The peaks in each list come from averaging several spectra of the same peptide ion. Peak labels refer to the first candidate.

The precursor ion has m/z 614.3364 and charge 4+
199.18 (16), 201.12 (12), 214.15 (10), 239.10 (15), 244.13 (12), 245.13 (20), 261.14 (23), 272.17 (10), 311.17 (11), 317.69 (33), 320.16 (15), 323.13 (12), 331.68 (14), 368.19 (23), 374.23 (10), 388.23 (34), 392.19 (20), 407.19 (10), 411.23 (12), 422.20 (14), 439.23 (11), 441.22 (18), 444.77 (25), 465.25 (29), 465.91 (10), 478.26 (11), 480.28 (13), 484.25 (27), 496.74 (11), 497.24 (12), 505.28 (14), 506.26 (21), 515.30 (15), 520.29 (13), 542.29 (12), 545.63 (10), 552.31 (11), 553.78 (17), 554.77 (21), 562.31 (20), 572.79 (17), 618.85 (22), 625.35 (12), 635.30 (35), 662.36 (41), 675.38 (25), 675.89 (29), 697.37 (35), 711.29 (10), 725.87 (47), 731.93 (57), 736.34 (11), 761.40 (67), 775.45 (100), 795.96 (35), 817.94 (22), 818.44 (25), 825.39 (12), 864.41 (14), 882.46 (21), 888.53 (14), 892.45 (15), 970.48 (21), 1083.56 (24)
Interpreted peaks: 261.14: y2, 374.23: y3, 882.46: y8, 562.31: y10++, 618.85: y11++, 675.38: y12++, 731.93: y13++, 795.96: y14++, 244.13: b2, 407.19: b3, 506.26: b4, 635.30: b5, 736.34: b6, 864.41: b7, 496.74: b8++, 553.78: y10-NH3++, 478.26: a4, 497.24: b8++ M+1, 675.89: y12++ M+1
Plausible peptides:
1) DKYVETQQLLLQIAGHKDILE [very high, 99%]
Mods: none | Theoretical neutral mass: 2453.3166 Da | Share of listed intensity explained: 29% | Source protein: Phosphoenolpyruvate carboxylase 1 (PEP1, P04711) | Protein positions: 862-882

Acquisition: The specimen is from Zea mays. MS2 fragmentation method: CID.